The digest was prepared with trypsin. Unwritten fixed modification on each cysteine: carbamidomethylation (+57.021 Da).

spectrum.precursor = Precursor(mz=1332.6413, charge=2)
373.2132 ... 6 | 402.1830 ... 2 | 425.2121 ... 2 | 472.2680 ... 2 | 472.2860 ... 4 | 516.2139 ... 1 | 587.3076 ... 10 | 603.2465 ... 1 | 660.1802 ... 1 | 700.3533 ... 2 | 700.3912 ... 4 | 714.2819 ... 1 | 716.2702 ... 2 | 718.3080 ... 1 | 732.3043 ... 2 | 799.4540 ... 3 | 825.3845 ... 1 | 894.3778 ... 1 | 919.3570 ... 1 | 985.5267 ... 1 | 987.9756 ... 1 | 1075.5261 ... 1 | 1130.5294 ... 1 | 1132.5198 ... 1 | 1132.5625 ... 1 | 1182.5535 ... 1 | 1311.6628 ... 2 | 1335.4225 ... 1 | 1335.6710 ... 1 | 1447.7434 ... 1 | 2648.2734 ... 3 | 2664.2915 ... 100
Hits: {"LQCNSEGELVSYVAEGEVLDVPTR": "99%"}
PTMs: only the fixed ones | Elemental formula: C113H182N30O42S | Monoisotopic mass: 2663.2749 Da | Error: -2.6 ppm | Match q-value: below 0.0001 | Observed mass: 2663.268 Da | Order not fixed by the main ion series: L1-C3, G7-V10, Y12-E15, G16-E17, P22-R24
Interpreted peaks: 373.2132 y3, 402.1830 b3, 472.2860 y4, 516.2139 b4, 587.3076 y5, 603.2465 b5, 700.3912 y6, 714.2819 b6-H2O, 732.3043 b6, 799.4540 y7, 985.5267 y9, 1130.5294 b10, 1447.7434 y13